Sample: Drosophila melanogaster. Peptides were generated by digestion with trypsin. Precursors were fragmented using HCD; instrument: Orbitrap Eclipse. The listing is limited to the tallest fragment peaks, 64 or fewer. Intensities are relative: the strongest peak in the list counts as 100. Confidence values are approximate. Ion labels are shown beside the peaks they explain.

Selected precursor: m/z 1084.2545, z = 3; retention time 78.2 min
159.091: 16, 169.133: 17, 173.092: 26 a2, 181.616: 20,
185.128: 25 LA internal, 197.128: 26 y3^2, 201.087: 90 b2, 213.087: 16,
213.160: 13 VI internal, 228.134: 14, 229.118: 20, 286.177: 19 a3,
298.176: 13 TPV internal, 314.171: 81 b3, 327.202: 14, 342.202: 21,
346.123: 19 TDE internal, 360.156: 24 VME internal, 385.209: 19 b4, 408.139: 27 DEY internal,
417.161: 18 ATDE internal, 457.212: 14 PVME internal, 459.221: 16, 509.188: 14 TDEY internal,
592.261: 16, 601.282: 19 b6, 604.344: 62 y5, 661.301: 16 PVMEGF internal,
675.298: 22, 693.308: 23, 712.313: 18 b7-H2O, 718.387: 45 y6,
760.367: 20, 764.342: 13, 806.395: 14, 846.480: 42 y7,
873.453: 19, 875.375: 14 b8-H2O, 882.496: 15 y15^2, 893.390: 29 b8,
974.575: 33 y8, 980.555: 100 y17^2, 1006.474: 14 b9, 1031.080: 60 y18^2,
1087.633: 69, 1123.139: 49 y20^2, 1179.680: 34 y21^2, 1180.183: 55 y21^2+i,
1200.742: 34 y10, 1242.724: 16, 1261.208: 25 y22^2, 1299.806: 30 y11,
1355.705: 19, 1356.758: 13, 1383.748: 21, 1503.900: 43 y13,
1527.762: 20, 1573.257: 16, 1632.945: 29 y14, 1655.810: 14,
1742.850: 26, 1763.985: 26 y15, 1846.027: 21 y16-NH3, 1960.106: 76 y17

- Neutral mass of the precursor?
  3249.742 Da, from (m/z − 1.00728) × 3.

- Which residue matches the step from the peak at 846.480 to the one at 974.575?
  That is a gap of 128.095, so it matches lysine (K) (residue mass 128.095).

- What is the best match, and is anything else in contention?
  AELATDEYLALTPVMEGFVILKKNPNFVK (0.99)

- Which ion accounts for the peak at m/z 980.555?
  m/z 980.555 is assigned as y17^2, that is, the last 17 residues (PVMEGFVILKKNPNFVK), charge 2+.

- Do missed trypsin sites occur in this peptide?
  Missed sites: 2, after K22 and K23.

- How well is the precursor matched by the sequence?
  Expected m/z 1084.2526; deviation +1.8 ppm.

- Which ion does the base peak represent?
  The annotation at m/z 980.555 is y17^2, which stands for the last 17 residues (PVMEGFVILKKNPNFVK), charge 2+.